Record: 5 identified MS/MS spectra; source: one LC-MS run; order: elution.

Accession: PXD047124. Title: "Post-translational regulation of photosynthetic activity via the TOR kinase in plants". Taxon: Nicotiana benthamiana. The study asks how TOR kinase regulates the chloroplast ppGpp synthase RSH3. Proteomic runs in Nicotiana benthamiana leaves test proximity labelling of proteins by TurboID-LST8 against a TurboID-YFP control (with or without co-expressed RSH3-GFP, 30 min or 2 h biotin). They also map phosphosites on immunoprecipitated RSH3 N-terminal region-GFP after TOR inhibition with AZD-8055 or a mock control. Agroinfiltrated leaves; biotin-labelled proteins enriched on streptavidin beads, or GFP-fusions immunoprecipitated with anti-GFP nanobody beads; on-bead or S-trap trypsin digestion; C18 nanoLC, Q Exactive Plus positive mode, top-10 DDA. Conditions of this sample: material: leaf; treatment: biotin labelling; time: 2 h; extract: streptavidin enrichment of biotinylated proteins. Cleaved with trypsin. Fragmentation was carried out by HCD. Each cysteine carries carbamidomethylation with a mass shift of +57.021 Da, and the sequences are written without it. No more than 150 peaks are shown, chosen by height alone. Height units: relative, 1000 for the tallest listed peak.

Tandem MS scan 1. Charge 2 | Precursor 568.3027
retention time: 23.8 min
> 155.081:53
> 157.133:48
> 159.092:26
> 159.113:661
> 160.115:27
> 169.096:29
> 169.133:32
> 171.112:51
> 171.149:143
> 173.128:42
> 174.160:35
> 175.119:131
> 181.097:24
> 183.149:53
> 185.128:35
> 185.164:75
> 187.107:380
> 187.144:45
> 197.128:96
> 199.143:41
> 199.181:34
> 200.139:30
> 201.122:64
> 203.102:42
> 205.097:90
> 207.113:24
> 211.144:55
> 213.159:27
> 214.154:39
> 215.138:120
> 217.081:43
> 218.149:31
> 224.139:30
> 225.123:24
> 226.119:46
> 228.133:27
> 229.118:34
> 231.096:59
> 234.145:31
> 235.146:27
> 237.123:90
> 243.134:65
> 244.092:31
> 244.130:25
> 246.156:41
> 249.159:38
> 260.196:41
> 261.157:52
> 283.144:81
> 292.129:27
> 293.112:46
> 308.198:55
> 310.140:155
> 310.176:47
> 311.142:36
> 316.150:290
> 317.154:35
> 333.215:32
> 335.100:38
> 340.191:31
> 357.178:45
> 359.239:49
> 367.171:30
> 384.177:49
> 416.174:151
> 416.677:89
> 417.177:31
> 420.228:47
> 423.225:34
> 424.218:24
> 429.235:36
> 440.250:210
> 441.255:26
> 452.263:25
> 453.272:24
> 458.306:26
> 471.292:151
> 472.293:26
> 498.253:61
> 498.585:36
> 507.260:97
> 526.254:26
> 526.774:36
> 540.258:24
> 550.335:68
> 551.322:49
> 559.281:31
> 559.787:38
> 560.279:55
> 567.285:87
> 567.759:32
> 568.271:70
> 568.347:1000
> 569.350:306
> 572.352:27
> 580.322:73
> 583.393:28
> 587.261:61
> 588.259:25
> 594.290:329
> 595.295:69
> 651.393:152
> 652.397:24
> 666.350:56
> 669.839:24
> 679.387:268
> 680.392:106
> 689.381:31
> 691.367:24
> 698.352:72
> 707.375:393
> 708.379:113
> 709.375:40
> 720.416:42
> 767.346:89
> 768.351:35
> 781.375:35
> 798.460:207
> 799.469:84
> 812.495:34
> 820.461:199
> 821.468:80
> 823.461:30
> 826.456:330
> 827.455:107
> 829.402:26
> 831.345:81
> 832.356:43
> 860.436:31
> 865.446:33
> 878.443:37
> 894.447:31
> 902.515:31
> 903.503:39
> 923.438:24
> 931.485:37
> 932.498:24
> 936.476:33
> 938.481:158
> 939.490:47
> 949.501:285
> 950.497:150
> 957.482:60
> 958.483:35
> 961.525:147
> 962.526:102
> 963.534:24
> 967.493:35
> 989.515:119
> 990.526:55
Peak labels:
- y2 +LK, 260.196
- y3 +C, 420.228
- y4 +S, 507.260
- y5 +S, 594.290
- y6 +I, 707.375
- y7 +I, 820.461
- y8 +E, 949.501
- b2 +SV, 187.107
- b3 +E, 316.150
- b4 +I, 429.235
- y8-18, 931.485
- b2-18, 169.096
- a2, 159.113
- prec-17^2, 559.787
- int SSC, 335.100
- a2 M+1, 160.115
- b3 M+1, 317.154
- y5 M+1, 595.295
- y6 M+1, 708.379
- y7 M+1, 821.468
- y8 M+1, 950.497
First choice: SVEIISSCLK
ID confidence: 99%
Monoisotopic mass: 1134.5955 Da
Bond coverage: 7 of 9
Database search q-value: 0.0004
Protein: Pyruvate kinase 1, cytosolic (LOC107803087, A0AC58SHS8)

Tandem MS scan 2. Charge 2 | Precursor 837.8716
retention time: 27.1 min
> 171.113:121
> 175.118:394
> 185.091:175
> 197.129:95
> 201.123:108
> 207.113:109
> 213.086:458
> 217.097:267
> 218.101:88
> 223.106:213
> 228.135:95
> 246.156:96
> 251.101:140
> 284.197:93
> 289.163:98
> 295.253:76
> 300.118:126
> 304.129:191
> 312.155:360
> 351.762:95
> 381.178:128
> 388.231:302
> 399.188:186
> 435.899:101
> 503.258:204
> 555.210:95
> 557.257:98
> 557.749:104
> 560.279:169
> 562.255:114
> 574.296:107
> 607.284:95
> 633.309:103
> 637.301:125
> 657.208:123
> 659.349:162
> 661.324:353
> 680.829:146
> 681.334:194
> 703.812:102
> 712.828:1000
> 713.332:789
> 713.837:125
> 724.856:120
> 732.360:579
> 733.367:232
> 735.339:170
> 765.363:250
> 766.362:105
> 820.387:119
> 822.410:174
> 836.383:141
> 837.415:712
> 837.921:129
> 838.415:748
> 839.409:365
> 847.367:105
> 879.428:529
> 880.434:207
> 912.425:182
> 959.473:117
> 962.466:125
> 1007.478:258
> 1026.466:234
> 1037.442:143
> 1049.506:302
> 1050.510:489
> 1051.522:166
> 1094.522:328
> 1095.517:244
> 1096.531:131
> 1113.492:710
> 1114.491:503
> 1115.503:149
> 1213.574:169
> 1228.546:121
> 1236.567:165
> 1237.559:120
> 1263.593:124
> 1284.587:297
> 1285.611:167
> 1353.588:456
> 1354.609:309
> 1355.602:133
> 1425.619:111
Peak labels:
- y1 +R, 175.118
- y2 +N, 289.163
- y3 +V, 388.231
- y4 +D, 503.258
- y5 +A, 574.296
- y6 +S, 661.324
- y7 +A, 732.360
- y8 +F, 879.428
- y9 +M[+15.9949], 1026.466
- y10 +S, 1113.492
- y10^2, 557.257
- y13^2 +PDV, 712.828
- b2 +YS, 251.101
- b5 +PDV, 562.255
- y9-64, 962.466
- y10-64, 1049.506
- y12-64, 1263.593
- y13-64^2, 680.829
- y13-18^2, 703.812
- a2, 223.106
- int SPD, 300.118
- int PDV, 312.155
- int SPDV, 399.188
- y13-64^2 M+1, 681.334
- y13^2 M+1, 713.332
- y13^2 M+2, 713.837
- y7 M+1, 733.367
- y8 M+1, 880.434
- y10 M+1, 1114.491
- y10 M+2, 1115.503
First choice: YSPDVSM[+15.9949]FASADVNR
ID confidence: 99%
Monoisotopic mass: 1673.7355 Da
Bond coverage: 11 of 14
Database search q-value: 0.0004

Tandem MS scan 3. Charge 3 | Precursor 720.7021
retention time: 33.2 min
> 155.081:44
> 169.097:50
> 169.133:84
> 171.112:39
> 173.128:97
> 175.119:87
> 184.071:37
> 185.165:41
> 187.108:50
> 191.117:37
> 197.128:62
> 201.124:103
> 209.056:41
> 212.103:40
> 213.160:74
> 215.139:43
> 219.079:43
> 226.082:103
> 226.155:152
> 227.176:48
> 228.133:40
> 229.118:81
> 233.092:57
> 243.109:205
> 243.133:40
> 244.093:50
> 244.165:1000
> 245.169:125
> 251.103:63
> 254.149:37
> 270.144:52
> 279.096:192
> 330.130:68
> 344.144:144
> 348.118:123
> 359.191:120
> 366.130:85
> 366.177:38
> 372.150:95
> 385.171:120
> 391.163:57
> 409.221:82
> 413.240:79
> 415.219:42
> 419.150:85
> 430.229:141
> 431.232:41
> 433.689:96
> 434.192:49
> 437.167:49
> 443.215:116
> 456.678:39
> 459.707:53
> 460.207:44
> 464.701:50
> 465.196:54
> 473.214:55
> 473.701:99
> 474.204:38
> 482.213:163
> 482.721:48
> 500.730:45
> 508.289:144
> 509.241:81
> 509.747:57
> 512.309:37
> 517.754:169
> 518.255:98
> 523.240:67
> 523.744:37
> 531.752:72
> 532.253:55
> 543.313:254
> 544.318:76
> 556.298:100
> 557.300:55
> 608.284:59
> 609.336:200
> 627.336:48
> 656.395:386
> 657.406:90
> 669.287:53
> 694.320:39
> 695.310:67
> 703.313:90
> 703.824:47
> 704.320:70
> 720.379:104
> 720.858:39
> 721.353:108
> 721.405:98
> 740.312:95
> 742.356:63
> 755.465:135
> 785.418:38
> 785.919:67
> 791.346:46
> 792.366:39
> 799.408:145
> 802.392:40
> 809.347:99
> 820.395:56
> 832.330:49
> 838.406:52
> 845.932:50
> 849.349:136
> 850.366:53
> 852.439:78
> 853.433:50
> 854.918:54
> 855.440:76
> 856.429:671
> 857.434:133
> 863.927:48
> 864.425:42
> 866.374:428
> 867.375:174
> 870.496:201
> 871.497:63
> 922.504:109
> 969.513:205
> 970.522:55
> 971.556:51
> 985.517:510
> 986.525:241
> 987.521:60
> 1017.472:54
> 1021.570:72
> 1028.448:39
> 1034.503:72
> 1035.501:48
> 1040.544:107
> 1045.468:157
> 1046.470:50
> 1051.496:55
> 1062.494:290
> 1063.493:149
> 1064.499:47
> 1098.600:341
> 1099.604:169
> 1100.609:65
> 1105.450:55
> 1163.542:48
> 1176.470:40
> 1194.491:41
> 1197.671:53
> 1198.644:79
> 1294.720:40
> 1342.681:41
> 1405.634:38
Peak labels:
- y2 +PK, 244.165
- y3 +D, 359.191
- y4 +A, 430.229
- y5 +L, 543.313
- y6 +L, 656.395
- y7 +V, 755.465
- y8 +D, 870.496
- y9 +D, 985.517
- y10 +L, 1098.600
- y11 +V, 1197.671
- y12 +P, 1294.720
- b2 +NQ, 243.109
- b3 +E, 372.150
- b6 +VHS, 695.310
- b7 +N, 809.347
- b8 +G, 866.374
- b8^2, 433.689
- b9^2 +P, 482.213
- b10 +V, 1062.494
- b10^2, 531.752
- b13 +LDD, 1405.634
- b13^2, 703.313
- y2-18, 226.155
- b2-17, 226.082
- b7-18, 791.346
- b8-17, 849.349
- b9-18^2, 473.214
- b9-17^2, 473.701
- b10-17, 1045.468
- b10-17^2, 523.240
- b13-18^2, 694.320
- a10, 1034.503
- int GP, 155.081
- int PV-28, 169.133
- int VL-28, 185.165
- int PV, 197.128
- int EV-28, 201.124
- int VL, 213.160
- int LL, 227.176
- int EV, 229.118
- int GPV, 254.149
- int DDV, 330.130
- int LDD, 344.144
- int EVH, 366.177
- int LLAD, 413.240
- int VLDD, 443.215
- y2 M+1, 245.169
- y4 M+1, 431.232
- b8^2 M+1, 434.192
- b9-17^2 M+1, 474.204
- b10-17^2 M+1, 523.744
- b10^2 M+1, 532.253
- y5 M+1, 544.318
- b8 M+1, 867.375
- y8 M+1, 871.497
- y9 M+1, 986.525
- y9 M+2, 987.521
- a10 M+1, 1035.501
- b10-17 M+1, 1046.470
- b10 M+1, 1063.493
- b10 M+2, 1064.499
- y10 M+1, 1099.604
- y10 M+2, 1100.609
First choice: NQEVHSNGPVLDDVLLADPK
ID confidence: 99%
Monoisotopic mass: 2159.0859 Da
Bond coverage: 15 of 19
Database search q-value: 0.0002

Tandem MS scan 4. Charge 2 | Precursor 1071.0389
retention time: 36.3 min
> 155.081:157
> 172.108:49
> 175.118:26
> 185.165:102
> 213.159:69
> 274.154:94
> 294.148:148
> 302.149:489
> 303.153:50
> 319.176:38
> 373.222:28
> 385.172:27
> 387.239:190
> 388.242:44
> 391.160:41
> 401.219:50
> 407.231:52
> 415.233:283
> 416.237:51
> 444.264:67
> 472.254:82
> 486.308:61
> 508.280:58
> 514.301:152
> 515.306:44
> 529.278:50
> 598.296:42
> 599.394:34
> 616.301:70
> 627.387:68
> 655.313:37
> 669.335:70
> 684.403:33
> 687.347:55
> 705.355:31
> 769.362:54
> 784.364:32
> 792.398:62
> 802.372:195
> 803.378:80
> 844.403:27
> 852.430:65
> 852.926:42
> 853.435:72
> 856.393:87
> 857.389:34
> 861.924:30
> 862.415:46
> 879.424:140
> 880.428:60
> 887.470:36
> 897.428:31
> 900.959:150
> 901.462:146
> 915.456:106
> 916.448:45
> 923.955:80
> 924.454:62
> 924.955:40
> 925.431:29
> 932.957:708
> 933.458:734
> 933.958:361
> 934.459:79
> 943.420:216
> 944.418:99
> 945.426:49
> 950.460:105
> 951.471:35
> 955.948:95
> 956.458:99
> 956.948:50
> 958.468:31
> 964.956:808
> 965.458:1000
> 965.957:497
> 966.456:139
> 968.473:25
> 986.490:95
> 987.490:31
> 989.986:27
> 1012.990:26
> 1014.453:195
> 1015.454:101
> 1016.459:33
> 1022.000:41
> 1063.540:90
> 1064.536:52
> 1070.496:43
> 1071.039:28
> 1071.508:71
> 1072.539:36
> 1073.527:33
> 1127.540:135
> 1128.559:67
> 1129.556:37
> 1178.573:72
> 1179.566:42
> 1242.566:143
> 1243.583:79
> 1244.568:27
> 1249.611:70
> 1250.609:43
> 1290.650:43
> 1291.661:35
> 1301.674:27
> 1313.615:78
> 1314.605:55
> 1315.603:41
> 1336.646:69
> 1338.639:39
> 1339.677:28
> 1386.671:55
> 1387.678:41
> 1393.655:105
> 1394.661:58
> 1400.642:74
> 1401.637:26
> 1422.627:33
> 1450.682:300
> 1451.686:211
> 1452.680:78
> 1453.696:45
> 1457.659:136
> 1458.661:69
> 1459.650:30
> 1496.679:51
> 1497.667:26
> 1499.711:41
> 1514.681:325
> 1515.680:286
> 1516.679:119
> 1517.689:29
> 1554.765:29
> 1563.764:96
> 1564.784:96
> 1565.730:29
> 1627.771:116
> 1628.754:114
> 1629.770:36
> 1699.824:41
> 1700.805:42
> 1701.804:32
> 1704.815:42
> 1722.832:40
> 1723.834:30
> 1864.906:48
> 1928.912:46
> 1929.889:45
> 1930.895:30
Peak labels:
- y2 +M[+15.9949]K, 294.148
- y3 +L, 407.231
- y4 +T, 508.280
- y5 +M[+15.9949], 655.313
- y6 +N, 769.362
- y7 +S, 856.393
- y8 +S, 943.420
- y9 +A, 1014.453
- y10 +L, 1127.540
- y11 +D, 1242.566
- y12 +A, 1313.615
- y13 +S, 1400.642
- y14 +G, 1457.659
- y15 +G, 1514.681
- y16 +L, 1627.771
- y19 +PGF, 1928.912
- y19^2, 964.956
- b2 +VL, 213.159
- b5 +PGF, 514.301
- b6 +L, 627.387
- b7 +G, 684.403
- y6-64, 705.355
- y8-64, 879.424
- y9-64, 950.460
- y10-64, 1063.540
- y11-64, 1178.573
- y12-64, 1249.611
- y13-64, 1336.646
- y14-64, 1393.655
- y15-64, 1450.682
- y15-18, 1496.679
- y16-64, 1563.764
- y19-64, 1864.906
- y19-64^2, 932.957
- y19-18^2, 955.948
- y20-17^2, 1012.990
- a2, 185.165
- a5, 486.308
- a6, 599.394
- prec^2, 1071.039
- int PGF, 302.149
- int LPGF, 415.233
- int PGFLG, 472.254
- int PGFLGG, 529.278
- int PGF M+1, 303.153
- int LPGF M+1, 416.237
- b5 M+1, 515.306
- y7 M+1, 857.389
- y8-64 M+1, 880.428
- y19-64^2 M+1, 933.458
- y19-64^2 M+2, 933.958
- y19-64^2 M+3, 934.459
- y8 M+1, 944.418
- y8 M+2, 945.426
- y9-64 M+1, 951.471
- y19^2 M+1, 965.458
- y19^2 M+2, 965.957
- y19^2 M+3, 966.456
- y9 M+1, 1015.454
- y9 M+2, 1016.459
- y10-64 M+1, 1064.536
- y12-64 M+1, 1250.609
- y14-64 M+1, 1394.661
- y13 M+1, 1401.637
- y15-64 M+1, 1451.686
- y15-64 M+2, 1452.680
- y14 M+1, 1458.661
- y15 M+1, 1515.680
- y15 M+2, 1516.679
- y15 M+3, 1517.689
First choice: VLPGFLGGSADLASSNM[+15.9949]TLM[+15.9949]K
ID confidence: 99%
Monoisotopic mass: 2140.0544 Da
Bond coverage: 16 of 20
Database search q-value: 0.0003

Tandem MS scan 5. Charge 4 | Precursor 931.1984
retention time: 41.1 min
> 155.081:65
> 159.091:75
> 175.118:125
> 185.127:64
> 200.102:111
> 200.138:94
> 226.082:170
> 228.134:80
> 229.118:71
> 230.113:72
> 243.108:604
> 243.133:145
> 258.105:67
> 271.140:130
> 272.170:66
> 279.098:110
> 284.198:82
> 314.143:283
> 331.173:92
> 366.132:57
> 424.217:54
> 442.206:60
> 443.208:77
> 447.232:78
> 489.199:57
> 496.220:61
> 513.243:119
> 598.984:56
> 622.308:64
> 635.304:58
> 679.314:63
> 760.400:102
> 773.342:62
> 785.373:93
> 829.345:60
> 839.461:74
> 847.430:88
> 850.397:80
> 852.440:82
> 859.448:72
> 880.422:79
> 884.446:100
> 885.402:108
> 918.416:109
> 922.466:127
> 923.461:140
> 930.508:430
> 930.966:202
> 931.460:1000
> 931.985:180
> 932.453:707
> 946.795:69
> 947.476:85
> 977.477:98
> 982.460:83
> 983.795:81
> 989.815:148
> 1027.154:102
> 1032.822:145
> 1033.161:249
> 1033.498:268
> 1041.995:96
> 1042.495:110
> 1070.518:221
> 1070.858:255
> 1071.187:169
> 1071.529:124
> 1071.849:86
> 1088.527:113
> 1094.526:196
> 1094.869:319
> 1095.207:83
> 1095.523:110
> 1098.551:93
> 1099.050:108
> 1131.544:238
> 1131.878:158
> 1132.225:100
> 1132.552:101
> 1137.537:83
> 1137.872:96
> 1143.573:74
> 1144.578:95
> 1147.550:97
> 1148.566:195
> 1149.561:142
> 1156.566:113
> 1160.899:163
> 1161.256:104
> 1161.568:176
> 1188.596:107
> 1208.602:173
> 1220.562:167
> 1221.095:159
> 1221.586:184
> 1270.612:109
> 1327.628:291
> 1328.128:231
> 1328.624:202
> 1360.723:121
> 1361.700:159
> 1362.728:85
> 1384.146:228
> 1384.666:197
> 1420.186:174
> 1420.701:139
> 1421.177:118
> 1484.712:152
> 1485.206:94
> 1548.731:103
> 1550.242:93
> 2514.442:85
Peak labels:
- y15^2, 884.446
- y17^2 +AD, 977.477
- y19^2 +LE, 1098.551
- y21^2 +ED, 1220.562
- y23^2 +DV, 1327.628
- y24^2 +L, 1384.146
- y25^3 +A, 946.795
- y26^3 +E, 989.815
- y27^2 +E, 1548.731
- y27^3, 1032.822
- y28^3 +L, 1070.518
- b2 +NQ, 243.108
- b3 +A, 314.143
- b4 +Q, 442.206
- b5 +A, 513.243
- b19^2, 1041.995
- y20-17^2, 1147.550
- b2-17, 226.082
- b5-17, 496.220
- int AQA, 271.140
- y27^3 M+1, 1033.161
- y27^3 M+2, 1033.498
- b19^2 M+1, 1042.495
- y28^3 M+1, 1070.858
- y28^3 M+2, 1071.187
- y28^3 M+3, 1071.529
- y19^2 M+1, 1099.050
- y23^2 M+1, 1328.128
- y23^2 M+2, 1328.624
First choice: NQAQALEEALDVEDLEADKRPEDLM[+15.9949]LSYVSGEK
ID confidence: 90%
Monoisotopic mass: 3720.7676 Da
Bond coverage: 14 of 32
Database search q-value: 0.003